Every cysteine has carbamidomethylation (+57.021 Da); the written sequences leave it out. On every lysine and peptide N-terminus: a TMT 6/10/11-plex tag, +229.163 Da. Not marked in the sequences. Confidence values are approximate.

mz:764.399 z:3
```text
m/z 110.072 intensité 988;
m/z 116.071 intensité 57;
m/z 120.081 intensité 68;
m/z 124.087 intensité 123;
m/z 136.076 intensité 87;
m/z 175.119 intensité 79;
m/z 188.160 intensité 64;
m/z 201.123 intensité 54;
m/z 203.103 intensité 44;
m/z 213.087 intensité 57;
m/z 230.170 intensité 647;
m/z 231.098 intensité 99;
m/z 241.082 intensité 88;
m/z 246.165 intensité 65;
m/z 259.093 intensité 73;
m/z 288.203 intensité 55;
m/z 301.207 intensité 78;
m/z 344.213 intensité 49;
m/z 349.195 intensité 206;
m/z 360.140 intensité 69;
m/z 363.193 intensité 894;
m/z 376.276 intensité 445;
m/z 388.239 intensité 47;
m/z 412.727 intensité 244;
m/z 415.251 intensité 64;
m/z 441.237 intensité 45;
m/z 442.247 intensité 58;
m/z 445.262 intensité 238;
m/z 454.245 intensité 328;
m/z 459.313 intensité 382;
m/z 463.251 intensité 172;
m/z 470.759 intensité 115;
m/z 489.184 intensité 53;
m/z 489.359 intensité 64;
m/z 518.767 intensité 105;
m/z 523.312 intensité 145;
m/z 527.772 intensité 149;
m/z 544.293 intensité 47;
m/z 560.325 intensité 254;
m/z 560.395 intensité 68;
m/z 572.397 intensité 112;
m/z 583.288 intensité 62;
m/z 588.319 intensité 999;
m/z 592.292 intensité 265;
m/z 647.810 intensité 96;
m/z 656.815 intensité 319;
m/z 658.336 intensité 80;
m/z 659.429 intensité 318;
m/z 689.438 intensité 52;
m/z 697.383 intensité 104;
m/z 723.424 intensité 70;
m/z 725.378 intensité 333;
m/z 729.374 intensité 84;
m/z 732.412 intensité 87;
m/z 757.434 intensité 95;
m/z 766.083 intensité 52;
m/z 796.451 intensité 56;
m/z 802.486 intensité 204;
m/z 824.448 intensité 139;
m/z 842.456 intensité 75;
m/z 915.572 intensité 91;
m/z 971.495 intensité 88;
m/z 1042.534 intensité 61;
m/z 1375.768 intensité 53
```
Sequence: ASGE(me)HVTEEEIE(me)SLM(ox)K (0.85)
PTMs: methylation on E4, methylation on E12 and oxidation on M15
Formula: C92[13C]8H165N21[15N]2O35S
Theoretical neutral mass: 2290.1768 Da
Share of listed intensity explained: 81%
Source protein: Troponin C, skeletal muscle (Tnnc2, P20801)
Neutral mass: 2290.175 Da
Marked peaks:
ion	m/z
y1	376.276
y2	523.312
y4	723.424
b1	301.207
b2	388.239
b3	445.262
b4	588.319
b5	725.378
b5²⁺	363.193
b6	824.448
b6²⁺	412.727
b7²⁺	463.251
b8²⁺	527.772
b9²⁺	592.292
b10²⁺	656.815
y2-CH4SO	459.313
y3-CH4SO	572.397
y4-CH4SO	659.429
y5-CH4SO	802.486
y6-CH4SO	915.572
b7-H2O²⁺	454.245
b8-H2O²⁺	518.767
b9-H2O²⁺	583.288
b10-H2O²⁺	647.810
a4	560.325
a5	697.383
a6	796.451
int. VT	201.123
int. TE-CO	203.103
int. TE-H2O	213.087
int. TE	231.098
int. EE-H2O	241.082
int. EE	259.093
int. TEE	360.140
int. TEEE	489.184
imm. H	110.072
tag ion	230.170

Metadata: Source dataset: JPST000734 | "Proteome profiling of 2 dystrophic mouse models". Sample species: Mus musculus. Sample details: strain: C57BL/6 background; material: tibialis anterior muscle; health: mixed: healthy and Duchenne muscular dystrophy models; multiplexed genotypes: wild type, mdx, mdx52 (3 mice each); fraction: IEF fraction 72. The proteins were cleaved with trypsin. Spectra were acquired by HCD fragmentation; the instrument was Q Exactive.